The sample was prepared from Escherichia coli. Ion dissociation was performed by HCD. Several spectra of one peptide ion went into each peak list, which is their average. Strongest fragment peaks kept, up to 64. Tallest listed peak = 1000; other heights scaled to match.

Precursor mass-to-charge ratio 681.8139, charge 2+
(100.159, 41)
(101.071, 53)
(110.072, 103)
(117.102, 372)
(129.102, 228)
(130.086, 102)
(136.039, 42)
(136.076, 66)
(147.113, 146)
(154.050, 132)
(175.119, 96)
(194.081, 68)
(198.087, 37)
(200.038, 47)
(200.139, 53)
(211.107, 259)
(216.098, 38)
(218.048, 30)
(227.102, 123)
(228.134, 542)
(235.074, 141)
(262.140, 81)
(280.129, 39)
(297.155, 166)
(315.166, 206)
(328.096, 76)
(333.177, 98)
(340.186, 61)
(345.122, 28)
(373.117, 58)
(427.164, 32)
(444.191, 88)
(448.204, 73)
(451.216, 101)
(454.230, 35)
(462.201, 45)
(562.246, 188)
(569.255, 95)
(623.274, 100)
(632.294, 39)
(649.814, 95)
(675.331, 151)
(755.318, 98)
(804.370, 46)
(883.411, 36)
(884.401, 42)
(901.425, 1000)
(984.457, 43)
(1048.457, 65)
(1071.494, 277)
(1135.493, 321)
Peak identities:
- imm(Q), 101.071
- y1-H2O, 129.102
- y1-NH3, 130.086
- y1, 147.113
- internal-QS-H2O, 198.087
- a2, 200.139
- b2-NH3, 211.107
- internal-QS, 216.098
- internal-PE, 227.102
- b2, 228.134
- internal-SM[+15.9949], 235.074
- y2, 262.140
- b3-H2O, 297.155
- b3, 315.166
- y3, 333.177
- internal-PEI, 340.186
- b4-H2O, 444.191
- y4, 448.204
- y8++, 451.216
- internal-PEIN, 454.230
- b4, 462.201
- y5, 562.246
- internal-PEIND, 569.255
- y11-H2O++, 623.274
- precursor-CH4SO++, 649.814
- y6, 675.331
- y7, 804.370
- y8-H2O, 883.411
- y8-NH3, 884.401
- y8, 901.425
- y9-CH4SO, 984.457
- y9, 1048.457
- y10-CH4SO, 1071.494
- y10, 1135.493
What it could be:
1) VQSM[+15.9949]PEINDADK | confident, 99%
Mods: oxidation on M4
Elemental formula: C55H91N15O23S
Calculated monoisotopic mass: 1361.6133 Da
Matched intensity: 79%
Cleavages seen: 10 of 11
Source protein: Outer membrane protein assembly factor BamA (bamA, P0A940)
Location: 322-333
Organism: Escherichia coli